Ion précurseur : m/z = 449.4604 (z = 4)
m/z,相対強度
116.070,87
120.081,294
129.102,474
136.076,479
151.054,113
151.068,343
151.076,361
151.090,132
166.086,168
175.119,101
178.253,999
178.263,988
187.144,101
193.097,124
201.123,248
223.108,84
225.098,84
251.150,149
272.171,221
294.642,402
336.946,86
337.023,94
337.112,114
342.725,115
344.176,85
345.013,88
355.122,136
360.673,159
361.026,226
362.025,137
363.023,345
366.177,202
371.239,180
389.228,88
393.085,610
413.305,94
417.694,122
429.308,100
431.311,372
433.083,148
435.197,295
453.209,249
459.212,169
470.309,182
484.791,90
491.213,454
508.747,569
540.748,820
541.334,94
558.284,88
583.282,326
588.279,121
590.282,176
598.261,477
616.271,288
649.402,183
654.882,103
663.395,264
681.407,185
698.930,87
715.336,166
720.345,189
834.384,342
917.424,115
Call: DLHSYVVM[+15.9949]NHGRSYT
Assignment confidence: very strong
Chemical formula: C77H115N23O25S | Monoisotopic mass: 1793.8155 Da | Precursor mass error: -1.7 ppm | Matched intensity: 39% | Bonds covered: 8 of 14 | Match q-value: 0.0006 | Source protein: Nidogen-1 (NID1, P14543) | Observed mass: 1793.812 Da | Stretches of unproven order: D1-H3, G11-T15
Peak assignments: {"136.076": "Y immonium", "201.123": "a2", "360.673": "y6^2", "366.177": "b3", "417.694": "y7^2", "435.197": "b4-H2O", "453.209": "b4", "459.212": "y8-CH4SO^2", "491.213": "y8^2", "508.747": "y9-CH4SO^2", "540.748": "y9^2", "558.284": "y10-CH4SO^2", "583.282": "y5", "588.279": "a5", "590.282": "y10^2", "598.261": "b5-H2O", "616.271": "b5", "715.336": "b6", "720.345": "y6", "834.384": "y7", "917.424": "y8-CH4SO"}

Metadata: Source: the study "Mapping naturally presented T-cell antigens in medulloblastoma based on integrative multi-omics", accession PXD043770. The sample under study is from Homo sapiens. Recorded for this sample: material: brain tumor tissue; clinical group: medulloblastoma; extract: HLA class II immunoprecipitation (Tü39 and L243). Peptides analyzed as is, no protease digest. Measured on Orbitrap Fusion Lumos (HCD).